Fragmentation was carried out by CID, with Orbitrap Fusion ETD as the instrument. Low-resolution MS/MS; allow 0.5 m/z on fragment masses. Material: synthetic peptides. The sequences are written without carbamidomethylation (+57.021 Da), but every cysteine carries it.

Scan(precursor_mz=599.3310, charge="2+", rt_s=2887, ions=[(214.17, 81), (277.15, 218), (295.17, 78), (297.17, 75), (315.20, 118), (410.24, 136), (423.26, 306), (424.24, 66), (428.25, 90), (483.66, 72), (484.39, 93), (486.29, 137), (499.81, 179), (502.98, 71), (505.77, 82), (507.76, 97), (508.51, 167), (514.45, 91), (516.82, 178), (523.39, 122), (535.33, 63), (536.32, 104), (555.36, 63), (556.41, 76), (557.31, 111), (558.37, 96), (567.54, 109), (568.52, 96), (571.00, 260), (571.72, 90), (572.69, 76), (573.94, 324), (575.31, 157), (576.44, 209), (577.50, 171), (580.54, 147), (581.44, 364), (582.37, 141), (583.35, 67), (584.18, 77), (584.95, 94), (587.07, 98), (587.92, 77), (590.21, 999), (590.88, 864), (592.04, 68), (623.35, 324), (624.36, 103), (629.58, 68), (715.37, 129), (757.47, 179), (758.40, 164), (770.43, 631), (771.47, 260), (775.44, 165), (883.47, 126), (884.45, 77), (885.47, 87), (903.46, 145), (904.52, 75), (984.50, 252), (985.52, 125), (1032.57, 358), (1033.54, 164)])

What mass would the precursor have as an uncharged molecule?
The calculation (m/z − 1.00728) × 2 returns 1196.647 Da.

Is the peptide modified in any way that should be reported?
No.

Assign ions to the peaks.
214.17 = b2, 277.15 = y2-H2O, 295.17 = y2, 297.17 = b3-H2O, 315.20 = b3, 410.24 = b4-H2O, 423.26 = y3, 424.24 = y3 M+1, 428.25 = b4, 536.32 = y4, 557.31 = b5-H2O, 575.31 = b5, 590.21 = p-H2O 2+, 623.35 = y5, 624.36 = y5 M+1, 757.47 = b7-H2O, 770.43 = y6, 771.47 = y6 M+1, 775.44 = b7, 883.47 = y7, 884.45 = y7 M+1, 885.47 = b8-H2O, 903.46 = b8, 904.52 = b8 M+1, 984.50 = y8, 985.52 = y8 M+1, 1032.57 = b9, 1033.54 = b9 M+1

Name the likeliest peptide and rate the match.
1) VNTLFSIKEF, confident

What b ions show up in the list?
b2, b3, b4, b5, b7, b8 and b9.

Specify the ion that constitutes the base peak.
m/z: 590.21 | Ion: p-H2O 2+ | Description: the whole peptide after loss of water